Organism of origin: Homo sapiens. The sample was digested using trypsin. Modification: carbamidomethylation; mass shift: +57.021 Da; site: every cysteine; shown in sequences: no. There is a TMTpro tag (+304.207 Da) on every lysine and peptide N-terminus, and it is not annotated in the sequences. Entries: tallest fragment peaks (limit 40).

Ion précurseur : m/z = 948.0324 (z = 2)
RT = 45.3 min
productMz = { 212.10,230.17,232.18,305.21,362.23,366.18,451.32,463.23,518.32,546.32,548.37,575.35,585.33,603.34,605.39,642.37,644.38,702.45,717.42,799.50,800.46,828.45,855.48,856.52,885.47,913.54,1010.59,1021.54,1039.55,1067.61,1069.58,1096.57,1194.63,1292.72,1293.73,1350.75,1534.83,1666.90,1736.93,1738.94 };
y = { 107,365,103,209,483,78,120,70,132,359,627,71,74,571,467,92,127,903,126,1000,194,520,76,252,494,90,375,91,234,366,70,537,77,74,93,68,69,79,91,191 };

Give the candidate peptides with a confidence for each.
GPSGPQGPGGPPGPK - high

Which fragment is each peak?
451.32 y1, 548.37 y2, 605.39 y3, 702.45 y4, 799.50 y5, 856.52 y6, 913.54 y7, 1010.59 y8, 1067.61 y9, 1292.72 y11, 362.23 b1, 546.32 b3, 603.34 b4, 828.45 b6, 885.47 b7, 1039.55 b9, 1096.57 b10, 585.33 b4-H2O, 1021.54 b9-H2O, 518.32 a3, 575.35 a4, 800.46 a6, 212.10 GPG internal, 463.23 PGGPPG internal, 305.21 intact tag, 1293.73 y11+i

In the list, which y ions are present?
y1, y2, y3, y4, y5, y6, y7, y8, y9 and y11.

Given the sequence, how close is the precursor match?
theoretical_mz=948.0352; error=-2.9 ppm.

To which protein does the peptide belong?
Collagen alpha-1(I) chain (COL1A1, P02452), residues 416 to 430.

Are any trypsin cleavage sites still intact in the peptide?
Zero.